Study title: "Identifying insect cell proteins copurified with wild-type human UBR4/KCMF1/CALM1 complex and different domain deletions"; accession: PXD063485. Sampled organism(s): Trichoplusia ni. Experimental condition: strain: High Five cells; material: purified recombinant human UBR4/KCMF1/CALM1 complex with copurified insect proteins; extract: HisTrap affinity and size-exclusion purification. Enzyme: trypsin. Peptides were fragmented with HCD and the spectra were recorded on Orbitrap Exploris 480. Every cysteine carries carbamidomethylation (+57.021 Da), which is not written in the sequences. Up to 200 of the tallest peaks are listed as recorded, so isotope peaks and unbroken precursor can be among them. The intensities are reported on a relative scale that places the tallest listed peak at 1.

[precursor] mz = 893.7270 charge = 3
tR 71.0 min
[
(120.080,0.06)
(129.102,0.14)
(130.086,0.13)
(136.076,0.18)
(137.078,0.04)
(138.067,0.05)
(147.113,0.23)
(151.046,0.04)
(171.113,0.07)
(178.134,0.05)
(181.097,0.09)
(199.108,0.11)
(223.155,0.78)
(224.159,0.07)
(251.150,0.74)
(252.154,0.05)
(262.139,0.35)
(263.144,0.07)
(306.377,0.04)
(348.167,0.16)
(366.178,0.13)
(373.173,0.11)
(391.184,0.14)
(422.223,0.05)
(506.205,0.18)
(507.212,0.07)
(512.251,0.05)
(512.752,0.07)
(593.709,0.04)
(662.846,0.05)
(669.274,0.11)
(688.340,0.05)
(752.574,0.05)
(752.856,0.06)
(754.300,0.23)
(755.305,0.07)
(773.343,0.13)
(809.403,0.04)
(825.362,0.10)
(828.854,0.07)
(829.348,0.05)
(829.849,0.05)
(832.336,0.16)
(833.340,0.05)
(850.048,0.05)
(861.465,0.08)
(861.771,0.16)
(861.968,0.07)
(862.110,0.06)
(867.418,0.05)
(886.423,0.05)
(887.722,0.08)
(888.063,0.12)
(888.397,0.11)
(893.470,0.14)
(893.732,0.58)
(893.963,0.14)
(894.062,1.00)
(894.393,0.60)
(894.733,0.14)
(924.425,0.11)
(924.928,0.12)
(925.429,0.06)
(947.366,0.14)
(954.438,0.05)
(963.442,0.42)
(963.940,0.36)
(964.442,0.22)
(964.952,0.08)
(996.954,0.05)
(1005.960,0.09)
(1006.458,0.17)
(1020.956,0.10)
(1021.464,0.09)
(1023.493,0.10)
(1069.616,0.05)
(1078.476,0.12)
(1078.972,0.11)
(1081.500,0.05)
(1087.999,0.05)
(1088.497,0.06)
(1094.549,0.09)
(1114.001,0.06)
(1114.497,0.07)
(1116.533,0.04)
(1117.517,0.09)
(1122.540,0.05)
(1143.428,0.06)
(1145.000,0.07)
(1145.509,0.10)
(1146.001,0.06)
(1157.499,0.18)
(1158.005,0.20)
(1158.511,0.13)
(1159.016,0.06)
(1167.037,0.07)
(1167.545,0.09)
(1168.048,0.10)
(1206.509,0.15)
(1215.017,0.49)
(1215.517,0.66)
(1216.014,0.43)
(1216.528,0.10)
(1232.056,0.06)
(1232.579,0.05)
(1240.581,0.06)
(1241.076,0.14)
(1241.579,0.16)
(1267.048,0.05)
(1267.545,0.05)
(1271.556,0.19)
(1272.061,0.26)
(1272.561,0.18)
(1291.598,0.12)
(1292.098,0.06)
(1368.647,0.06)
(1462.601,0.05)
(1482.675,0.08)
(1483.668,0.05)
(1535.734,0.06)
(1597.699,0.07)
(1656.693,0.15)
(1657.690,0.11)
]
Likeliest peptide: HLDSADDLRPPGTELDDYYDEDK, 99%
Chemical formula: C114H167N29O46
Theoretical neutral mass: 2678.1620 Da
Error: -1.1 ppm
Share of listed intensity explained: 78%
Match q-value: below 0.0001
Species: Trichoplusia ni
Measured neutral mass: 2678.159 Da
Order taken from the database: L8-R9, G12-T13
Matched peaks: 894.06 is prec^3+ 13C, 223.16 is a2, 251.15 is b2, 1215.52 is y21^2+ 13C, 894.39 is prec^3+ 13C2, 893.73 is prec^3+, 1215.02 is y21^2+, 1216.01 is y21^2+ 13C2, 963.44 is y16^2+, 963.94 is y16^2+ 13C, 262.14 is y2, 1272.06 is y22^2+ 13C, 147.11 is y1, 754.30 is b7, 964.44 is y16^2+ 13C2, 1158.01 is y20^2+ 13C, 1271.56 is y22^2+, 506.21 is y4, 136.08 is immonium Y, 1157.50 is y20^2+, 1272.56 is y22^2+ 13C2, 1006.46 is b9-NH3, 832.34 is y6, 348.17 is b3-H2O, 1656.69 is y14, 1206.51 is y21-NH3^2+, 391.18 is y3, 894.73 is prec^3+ 13C3, 947.37 is y7, 129.10 is y1-H2O, 366.18 is b3, 1158.51 is y20^2+ 13C2, 130.09 is y1-NH3, 924.93 is b17^2+ 13C, 1078.48 is y18^2+, 888.06 is prec-H2O^3+ 13C, 373.17 is y3-H2O, 669.27 is y5, 924.43 is b17^2+, 888.40 is prec-H2O^3+ 13C2, 1657.69 is y14 13C, 1078.97 is y18^2+ 13C, 1020.96 is y17^2+, 1145.51 is b20^2+ 13C, 1023.49 is b9, 1005.96 is b18^2+, 1021.46 is y17^2+ 13C, 964.95 is y16^2+ 13C3, 887.72 is prec-H2O^3+, 828.85 is y14^2+, 1145.00 is b20^2+, 224.16 is a2 13C, 263.14 is y2 13C, 1114.50 is y19^2+ 13C, 507.21 is internal-LDDY, 755.31 is b7 13C, 1114.00 is y19^2+, 1159.02 is y20^2+ 13C3, 752.86 is b14^2+, 1146.00 is b20^2+ 13C2, 925.43 is b17^2+ 13C2, 1267.55 is b22^2+ 13C, 829.35 is y14^2+ 13C, 833.34 is y6 13C, 1462.60 is y12, 512.25 is b9^2+, 1267.05 is b22^2+, 252.15 is b2 13C, 688.34 is b13^2+, 954.44 is y16-H2O^2+, 996.95 is b18-H2O^2+, 829.85 is y14^2+ 13C2, 809.40 is b15^2+, 137.08 is immonium Y 13C